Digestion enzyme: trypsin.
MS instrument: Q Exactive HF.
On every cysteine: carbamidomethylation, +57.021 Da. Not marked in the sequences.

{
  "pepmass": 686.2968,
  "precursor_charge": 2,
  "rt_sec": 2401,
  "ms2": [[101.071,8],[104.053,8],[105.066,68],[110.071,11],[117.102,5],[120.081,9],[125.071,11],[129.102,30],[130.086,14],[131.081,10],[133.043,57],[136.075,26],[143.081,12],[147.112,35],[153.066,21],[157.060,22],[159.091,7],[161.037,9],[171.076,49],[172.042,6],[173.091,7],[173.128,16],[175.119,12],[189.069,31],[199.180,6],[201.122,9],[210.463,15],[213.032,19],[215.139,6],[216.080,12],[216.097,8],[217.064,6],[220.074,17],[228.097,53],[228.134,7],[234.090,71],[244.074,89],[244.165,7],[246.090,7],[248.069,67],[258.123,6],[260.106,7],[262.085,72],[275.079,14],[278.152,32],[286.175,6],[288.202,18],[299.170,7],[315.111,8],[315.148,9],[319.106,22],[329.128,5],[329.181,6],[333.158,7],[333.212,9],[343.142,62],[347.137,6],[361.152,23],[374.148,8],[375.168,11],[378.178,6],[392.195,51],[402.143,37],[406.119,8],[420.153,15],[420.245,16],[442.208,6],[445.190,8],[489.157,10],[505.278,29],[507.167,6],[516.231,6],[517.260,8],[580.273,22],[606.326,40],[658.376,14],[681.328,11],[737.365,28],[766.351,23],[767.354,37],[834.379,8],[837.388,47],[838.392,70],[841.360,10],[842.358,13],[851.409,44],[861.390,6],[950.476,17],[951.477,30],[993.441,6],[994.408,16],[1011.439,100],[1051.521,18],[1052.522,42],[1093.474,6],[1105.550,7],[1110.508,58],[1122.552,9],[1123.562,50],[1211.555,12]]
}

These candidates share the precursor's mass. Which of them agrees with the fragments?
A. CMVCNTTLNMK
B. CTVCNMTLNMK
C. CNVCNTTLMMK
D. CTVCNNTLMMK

B, peptide CTVCNMTLNMK. b and y ion matches: 6 for A, 12 for B, 5 for C and 9 for D.

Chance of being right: 99%
Ions assigned: 104.05: imm. M, 129.10: y1-H2O, 130.09: y1-NH3, 133.04: a1, 147.11: y1, 173.13: TV-CO internal, 201.12: TV internal, 215.14: TL internal, 228.13: LN internal, 234.09: a2, 244.07: b2-H2O, 246.09: NM internal, 260.11: VC internal, 262.09: b2, 275.08: CN internal, 278.15: y2, 329.13: NMT-H2O internal, 329.18: TLN internal, 333.16: a3, 343.14: b3-H2O, 347.14: NMT internal, 361.15: b3, 374.15: VCN internal, 375.17: y3-NH3, 392.20: y3, 406.12: CNM internal, 505.28: y4, 507.17: CNMT internal, 606.33: y5, 737.37: y6, 834.38: y7-NH3, 851.41: y7, 994.41: y8-NH3, 1011.44: y8, 1093.47: y9-NH3, 1110.51: y9, 1211.56: y10